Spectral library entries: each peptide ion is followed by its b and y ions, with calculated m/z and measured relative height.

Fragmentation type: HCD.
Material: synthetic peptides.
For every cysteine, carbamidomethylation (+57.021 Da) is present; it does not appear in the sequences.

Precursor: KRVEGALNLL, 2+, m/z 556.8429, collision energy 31
[132.102,7] "y1"
[245.186,20] "y2"
[285.203,1] "b2"
[321.190,3] "b6++"
[377.732,15] "b7++"
[384.272,1] "b3"
[434.754,50] "b8++"
[491.296,27] "b9++"
[513.314,7] "b4"
[570.336,3] "b5"
[641.373,20] "b6"
[754.457,41] "b7"
[868.500,100] "b8"
[981.584,12] "b9"

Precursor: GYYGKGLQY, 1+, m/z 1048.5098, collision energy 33
[182.081,1] "y1"
[221.092,37] "b2"
[310.140,14] "y2"
[384.155,46] "b3"
[423.224,5] "y3"
[441.177,44] "b4"
[480.245,2] "y4"
[569.272,25] "b5"
[608.340,31] "y5"
[626.293,100] "b6"
[665.362,58] "y6"
[739.377,78] "b7"
[828.425,29] "y7"
[867.436,31] "b8"

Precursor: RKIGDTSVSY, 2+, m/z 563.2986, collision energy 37
[182.081,100] "y1"
[269.113,99] "y2"
[285.203,5] "b2"
[285.672,4] "b5++"
[336.195,3] "b6++"
[368.182,1] "y3"
[379.711,15] "b7++"
[398.287,6] "b3"
[429.246,3] "b8++"
[455.309,5] "b4"
[472.762,6] "b9++"
[570.336,54] "b5"
[671.383,10] "b6"
[758.416,51] "b7"
[857.484,26] "b8"
[944.516,7] "b9"

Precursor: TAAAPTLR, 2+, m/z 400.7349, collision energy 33
[173.092,62] "b2"
[175.119,65] "y1"
[243.655,18] "y4++"
[244.129,29] "b3"
[288.203,5] "y2"
[389.251,7] "y3"
[486.303,61] "y4"
[557.341,28] "y5"
[628.378,100] "y6"
[699.415,15] "y7"

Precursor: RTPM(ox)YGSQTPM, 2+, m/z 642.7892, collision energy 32
[150.058,1] "y1"
[247.111,100] "y2"
[258.156,3] "b2"
[333.157,1] "b5++"
[348.159,8] "y3"
[361.668,5] "b6++"
[405.184,2] "b7++"
[502.244,7] "b4"
[519.737,6] "b9++"
[665.308,5] "b5"
[722.329,7] "b6"
[809.361,6] "b7"
[937.420,13] "b8"
[1038.467,38] "b9"